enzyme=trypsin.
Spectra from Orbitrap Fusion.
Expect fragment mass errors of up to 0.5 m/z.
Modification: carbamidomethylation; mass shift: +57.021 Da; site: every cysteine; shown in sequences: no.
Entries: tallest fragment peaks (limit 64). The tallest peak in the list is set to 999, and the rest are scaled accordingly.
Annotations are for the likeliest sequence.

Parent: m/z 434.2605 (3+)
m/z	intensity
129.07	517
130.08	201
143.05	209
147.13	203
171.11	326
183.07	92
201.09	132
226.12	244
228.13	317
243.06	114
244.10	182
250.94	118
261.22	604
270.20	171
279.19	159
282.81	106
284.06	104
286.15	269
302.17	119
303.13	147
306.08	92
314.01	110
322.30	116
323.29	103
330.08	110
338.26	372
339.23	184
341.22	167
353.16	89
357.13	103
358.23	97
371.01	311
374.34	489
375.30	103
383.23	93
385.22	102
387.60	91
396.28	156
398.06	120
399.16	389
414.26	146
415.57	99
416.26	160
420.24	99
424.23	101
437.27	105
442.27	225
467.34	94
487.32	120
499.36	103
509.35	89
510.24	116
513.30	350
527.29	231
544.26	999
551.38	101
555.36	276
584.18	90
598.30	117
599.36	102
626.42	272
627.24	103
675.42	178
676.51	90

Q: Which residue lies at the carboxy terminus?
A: Lysine, written K.

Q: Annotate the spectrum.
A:
mz,ion
147.13,y1
261.22,y2
374.34,y3
487.32,y4
544.26,y5
675.42,y6
338.26,y6^2+
228.13,b2
341.22,b3
171.11,b3^2+
513.30,b5
626.42,b6
129.07,y1-18
527.29,y5-17
244.10,y2-17 or y4^2+
375.30,y3 isotope
627.24,b6 isotope
676.51,y6 isotope

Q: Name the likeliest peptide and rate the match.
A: VKLGDIMGLLNK, 99%

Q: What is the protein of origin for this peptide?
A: Large ribosomal subunit protein bL19cy (At5g47190, Q8RXX5), residues 113 to 124; the same sequence is also encoded elsewhere (other genes: 2).

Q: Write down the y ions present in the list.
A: y1, y2, y3, y4, y5 and y6.

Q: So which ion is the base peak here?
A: At m/z 544.26 the ion is y5, which denotes the last 5 residues (GLLNK), charge 1+.

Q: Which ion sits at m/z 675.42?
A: You are looking at y6 at m/z 675.42, which corresponds to the last 6 residues (MGLLNK), charge 1+.